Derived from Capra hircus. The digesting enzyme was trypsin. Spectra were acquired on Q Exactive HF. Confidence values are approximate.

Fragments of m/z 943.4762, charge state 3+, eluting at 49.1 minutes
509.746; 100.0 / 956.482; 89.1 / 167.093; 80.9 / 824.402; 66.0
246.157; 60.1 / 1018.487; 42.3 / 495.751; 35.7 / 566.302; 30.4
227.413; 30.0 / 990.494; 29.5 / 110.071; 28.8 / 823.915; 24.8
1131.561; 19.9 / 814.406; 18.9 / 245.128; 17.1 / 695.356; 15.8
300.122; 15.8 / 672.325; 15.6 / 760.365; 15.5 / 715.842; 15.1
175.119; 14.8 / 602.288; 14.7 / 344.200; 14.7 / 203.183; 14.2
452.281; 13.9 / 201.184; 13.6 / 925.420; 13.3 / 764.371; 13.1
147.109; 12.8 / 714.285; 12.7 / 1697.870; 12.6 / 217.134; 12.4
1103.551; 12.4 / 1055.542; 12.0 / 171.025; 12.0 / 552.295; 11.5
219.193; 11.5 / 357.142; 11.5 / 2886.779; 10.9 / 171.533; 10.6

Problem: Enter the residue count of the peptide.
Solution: The peptide has 23 residues.

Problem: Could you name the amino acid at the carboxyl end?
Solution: Arginine, symbol R.

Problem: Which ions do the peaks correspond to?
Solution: 175.119 [y1], 246.157 [y2], 602.288 [y6], 760.365 [y8], 956.482 [y10], 1055.542 [y11], 1697.870 [y17], 452.281 [b1], 695.356 [b3], 824.402 [b4], 1018.487 [b5], 509.746 [b5 2+], 1131.561 [b6], 566.302 [b6 2+], 672.325 [b8 2+], 715.842 [b9 2+], 764.371 [b10 2+], 990.494 [a5], 217.134 [int PF-CO], 245.128 [int PF], 357.142 [int PSGD], 110.071 [imm(H)]

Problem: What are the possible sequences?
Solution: [+304.2054]-FNEEH[+57.0215]IPDSPFVVPVASPSGDAR
P(correct): 90%

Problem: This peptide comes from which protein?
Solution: Filamin A (FLNA, A0A452E7C9), residues 2311 to 2333.

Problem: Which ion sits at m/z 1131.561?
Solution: The annotation at m/z 1131.561 is b6, which stands for the first 6 residues (FNEEHI), charge 1+.